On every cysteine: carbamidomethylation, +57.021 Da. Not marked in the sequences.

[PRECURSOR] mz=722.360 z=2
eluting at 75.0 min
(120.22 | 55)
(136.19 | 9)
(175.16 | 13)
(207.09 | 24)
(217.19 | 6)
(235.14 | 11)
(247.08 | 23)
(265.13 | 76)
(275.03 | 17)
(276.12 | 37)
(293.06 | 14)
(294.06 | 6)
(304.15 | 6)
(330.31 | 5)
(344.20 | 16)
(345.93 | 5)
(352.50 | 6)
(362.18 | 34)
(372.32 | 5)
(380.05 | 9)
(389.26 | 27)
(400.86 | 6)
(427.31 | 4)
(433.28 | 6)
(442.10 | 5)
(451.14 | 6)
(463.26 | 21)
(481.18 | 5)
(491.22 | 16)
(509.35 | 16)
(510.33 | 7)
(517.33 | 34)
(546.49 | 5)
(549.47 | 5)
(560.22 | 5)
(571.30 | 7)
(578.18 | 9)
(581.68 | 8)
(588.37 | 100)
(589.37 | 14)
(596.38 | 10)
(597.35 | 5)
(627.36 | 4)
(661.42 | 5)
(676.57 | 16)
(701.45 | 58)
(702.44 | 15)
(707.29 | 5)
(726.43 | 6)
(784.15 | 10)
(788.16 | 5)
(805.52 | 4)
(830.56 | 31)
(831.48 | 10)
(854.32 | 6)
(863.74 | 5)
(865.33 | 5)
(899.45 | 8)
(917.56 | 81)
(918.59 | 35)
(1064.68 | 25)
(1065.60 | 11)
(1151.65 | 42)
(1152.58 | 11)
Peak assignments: 175.16: y1, 276.12: y2, 389.26: y3, 517.33: y4, 588.37: y5, 701.45: y6, 830.56: y7, 917.56: y8, 1064.68: y9, 1151.65: y10, 293.06: b2, 380.05: b3, 372.32: y3-NH3, 571.30: y5-NH3, 275.03: b2-H2O, 362.18: b3-H2O, 509.35: b4-H2O, 596.38: b5-H2O, 265.13: a2, 120.22: imm. F, 136.19: imm. Y, 510.33: b4-H2O 13C, 589.37: y5 13C, 597.35: b5-H2O 13C, 702.44: y6 13C, 831.48: y7 13C, 918.59: y8 13C, 1065.60: y9 13C, 1152.58: y10 13C
Match: EYSFSEIAQLTR
Estimated confidence: near certain
PTMs: none
Calculated mass: 1442.7042 Da
Intensity explained: 74%
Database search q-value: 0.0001
Protein match: Formylmethanofuran dehydrogenase subunit A (Mext_1826, A0ABF7PFH0)
Position in protein: 423-434
Species: Methylorubrum extorquens
Precursor neutral mass: 1442.705 Da

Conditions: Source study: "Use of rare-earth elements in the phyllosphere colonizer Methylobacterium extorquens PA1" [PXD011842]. Taxonomy: Methylorubrum extorquens PA1. Digested with trypsin. How were the spectra acquired? On Orbitrap Fusion, using HCD. MS2 resolution: low (0.5 m/z tolerance).